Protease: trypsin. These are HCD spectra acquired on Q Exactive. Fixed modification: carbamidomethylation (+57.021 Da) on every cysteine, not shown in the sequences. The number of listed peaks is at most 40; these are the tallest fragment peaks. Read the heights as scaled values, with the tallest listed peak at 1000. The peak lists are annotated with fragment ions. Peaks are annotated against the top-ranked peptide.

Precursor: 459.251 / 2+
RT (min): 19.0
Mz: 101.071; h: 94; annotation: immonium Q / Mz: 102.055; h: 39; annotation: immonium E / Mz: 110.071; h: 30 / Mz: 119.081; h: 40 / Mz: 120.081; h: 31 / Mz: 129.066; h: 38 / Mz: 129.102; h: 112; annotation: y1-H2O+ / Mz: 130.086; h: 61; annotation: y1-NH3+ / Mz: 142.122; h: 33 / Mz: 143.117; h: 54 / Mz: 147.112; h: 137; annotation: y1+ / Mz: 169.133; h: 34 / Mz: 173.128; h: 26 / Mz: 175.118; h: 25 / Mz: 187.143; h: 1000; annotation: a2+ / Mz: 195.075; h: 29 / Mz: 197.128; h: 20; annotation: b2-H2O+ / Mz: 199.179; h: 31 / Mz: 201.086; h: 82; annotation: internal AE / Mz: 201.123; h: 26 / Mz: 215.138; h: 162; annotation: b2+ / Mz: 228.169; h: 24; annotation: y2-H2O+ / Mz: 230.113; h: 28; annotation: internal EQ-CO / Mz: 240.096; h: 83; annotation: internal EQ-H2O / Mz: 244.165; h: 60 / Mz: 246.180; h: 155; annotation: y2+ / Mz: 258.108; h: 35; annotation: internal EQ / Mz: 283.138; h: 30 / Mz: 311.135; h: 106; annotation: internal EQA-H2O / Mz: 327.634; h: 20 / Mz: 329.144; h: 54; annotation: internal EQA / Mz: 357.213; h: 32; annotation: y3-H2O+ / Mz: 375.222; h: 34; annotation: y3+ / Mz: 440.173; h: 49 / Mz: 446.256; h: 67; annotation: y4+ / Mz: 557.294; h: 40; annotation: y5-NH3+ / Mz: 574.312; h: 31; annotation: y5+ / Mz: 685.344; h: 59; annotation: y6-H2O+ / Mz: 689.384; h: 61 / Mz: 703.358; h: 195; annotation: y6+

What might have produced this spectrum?
1. TLEQAEVK (very strong, 99%)

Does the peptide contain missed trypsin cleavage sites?
Count: 0.

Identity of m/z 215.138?
Ion b2+ is the peak at m/z 215.138: the first 2 residues (TL), charge 1+.

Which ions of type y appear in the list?
y1, y2, y3, y4, y5 and y6.